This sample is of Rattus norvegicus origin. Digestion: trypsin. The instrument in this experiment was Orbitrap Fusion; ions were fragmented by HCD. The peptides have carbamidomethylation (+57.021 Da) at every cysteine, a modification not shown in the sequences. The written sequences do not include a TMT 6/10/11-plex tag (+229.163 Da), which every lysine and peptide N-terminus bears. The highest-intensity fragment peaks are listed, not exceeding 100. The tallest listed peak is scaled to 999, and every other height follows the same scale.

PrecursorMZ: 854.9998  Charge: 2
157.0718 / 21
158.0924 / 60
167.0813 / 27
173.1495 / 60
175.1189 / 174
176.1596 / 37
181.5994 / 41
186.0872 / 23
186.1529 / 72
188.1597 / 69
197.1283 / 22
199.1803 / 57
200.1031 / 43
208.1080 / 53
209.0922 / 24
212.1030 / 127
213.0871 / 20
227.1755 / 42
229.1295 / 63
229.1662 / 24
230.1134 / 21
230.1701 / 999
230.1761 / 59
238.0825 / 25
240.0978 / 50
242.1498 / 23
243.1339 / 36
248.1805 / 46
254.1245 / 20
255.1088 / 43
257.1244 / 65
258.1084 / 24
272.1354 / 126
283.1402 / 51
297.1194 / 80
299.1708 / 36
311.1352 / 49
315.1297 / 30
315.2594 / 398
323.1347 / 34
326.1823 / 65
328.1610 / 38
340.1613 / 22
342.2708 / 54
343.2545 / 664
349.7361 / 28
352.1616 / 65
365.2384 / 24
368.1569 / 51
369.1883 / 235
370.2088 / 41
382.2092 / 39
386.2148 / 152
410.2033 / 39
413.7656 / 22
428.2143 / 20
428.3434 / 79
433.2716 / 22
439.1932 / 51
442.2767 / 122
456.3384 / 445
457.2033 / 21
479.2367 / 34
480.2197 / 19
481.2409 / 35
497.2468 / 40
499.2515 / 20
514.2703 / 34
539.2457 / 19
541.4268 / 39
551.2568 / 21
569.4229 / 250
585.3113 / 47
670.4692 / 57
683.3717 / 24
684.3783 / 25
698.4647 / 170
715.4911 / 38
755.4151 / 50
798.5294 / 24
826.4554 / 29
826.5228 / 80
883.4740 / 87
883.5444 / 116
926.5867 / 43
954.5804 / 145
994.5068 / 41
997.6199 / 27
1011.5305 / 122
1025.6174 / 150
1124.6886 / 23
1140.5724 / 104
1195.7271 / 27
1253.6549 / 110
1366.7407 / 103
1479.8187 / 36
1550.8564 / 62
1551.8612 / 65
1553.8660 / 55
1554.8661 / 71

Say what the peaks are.
175.1189  y1 +R
386.2148  y3 +PN
514.2703  y4 +Q
585.3113  y5 +A
684.3783  y6 +V
755.4151  y7 +A
826.4554  y8 +A
883.4740  y9 +G
1011.5305  y10 +Q
1140.5724  y11 +E
1253.6549  y12 +L
1366.7407  y13 +L
343.2545  b1 +L
456.3384  b2 +L
569.4229  b3 +L
698.4647  b4 +E
826.5228  b5 +Q
883.5444  b6 +G
954.5804  b7 +A
1025.6174  b8 +A
1124.6886  b9 +V
1195.7271  b10 +A
158.0924  y1-NH3
272.1354  y2-NH3
369.1883  y3-NH3
497.2468  y4-NH3
994.5068  y10-NH3
315.2594  a1
428.3434  a2
541.4268  a3
670.4692  a4
798.5294  a5
926.5867  a7
997.6199  a8
186.0872  QG internal
199.1803  LL-CO internal
200.1031  AQ internal
212.1030  PN internal
227.1755  LL internal
230.1134  EQ-CO internal
240.0978  EQ-H2O internal
242.1498  AAV internal
243.1339  LE internal
257.1244  QGA internal
258.1084  EQ internal
297.1194  EQG-H2O internal
299.1708  VAQ internal
315.1297  EQG internal
328.1610  QGAA internal
340.1613  QPN internal
370.2088  AVAQ internal
428.2143  LEQG internal
230.1701  whole tag

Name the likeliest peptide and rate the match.
LLLEQGAAVAQPNR - 99%